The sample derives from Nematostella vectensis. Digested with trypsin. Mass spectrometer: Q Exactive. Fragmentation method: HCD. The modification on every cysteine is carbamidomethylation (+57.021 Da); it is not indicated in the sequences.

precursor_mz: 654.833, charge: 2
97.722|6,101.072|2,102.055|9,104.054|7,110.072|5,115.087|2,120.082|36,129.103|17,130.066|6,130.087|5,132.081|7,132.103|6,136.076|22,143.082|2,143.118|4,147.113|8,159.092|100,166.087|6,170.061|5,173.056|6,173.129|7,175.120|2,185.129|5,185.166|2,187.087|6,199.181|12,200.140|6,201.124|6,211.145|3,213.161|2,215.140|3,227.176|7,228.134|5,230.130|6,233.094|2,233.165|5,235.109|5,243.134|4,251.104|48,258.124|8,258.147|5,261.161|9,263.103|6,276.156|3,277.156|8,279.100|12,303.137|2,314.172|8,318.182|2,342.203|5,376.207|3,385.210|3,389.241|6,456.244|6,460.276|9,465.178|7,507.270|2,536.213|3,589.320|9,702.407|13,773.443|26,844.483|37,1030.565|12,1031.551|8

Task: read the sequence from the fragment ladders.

A neutral mass of 1307.651 Da follows from the precursor at m/z 654.833 with charge 2+.

For the y series, read from the C-terminus and start from water plus a proton (19.018):
y1 147.113: +128.095 = K
y2 276.156: +129.043 = E
y3 389.241: +113.085 = L/I
y4 460.276: +71.035 = A
y5 589.320: +129.044 = E
y6 702.407: +113.087 = L/I
y7 773.443: +71.036 = A
y8 844.483: +71.040 = A
y9 1030.565: +186.082 = W
From the end of the y ladder to the whole peptide (MH+): 278.09 = tentatively D + Y, or F + M, or M + M(+15.99), order unknown

b ladder, read from the N-terminal end, beginning with a proton (1.007):
b2 279.100: +278.093 = tentatively D + Y, or F + M, or M + M(+15.99), order unknown
b3 465.178: +186.078 = W
b4 536.213: +71.035 = A

Result: {278.093}WAALEALEK, incomplete where a mass is shown. I and L are not distinguished.

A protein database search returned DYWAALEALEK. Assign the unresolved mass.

- DY: calculated 278.090, observed 278.093
The peptide's calculated mass is 1307.640 Da.

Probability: 0.99
Marked peaks:
  102.055 Imm-E
  115.087 internal-AA-CO
  129.103 y1-H2O
  130.087 y1-NH3
  136.076 Imm-Y
  143.082 internal-AA
  147.113 y1
  159.092 Imm-W
  185.129 internal-AL
  215.140 internal-LE-CO
  230.130 internal-WA-CO
  243.134 internal-LE
  251.104 a2
  258.124 internal-WA
  258.147 y2-H2O
  276.156 y2
  279.100 b2
  314.172 internal-ALE
  385.210 internal-AALE
  389.241 y3
  460.276 y4
  465.178 b3
  507.270 y9-NH3^2
  536.213 b4
  589.320 y5
  702.407 y6
  773.443 y7
  844.483 y8
  1030.565 y9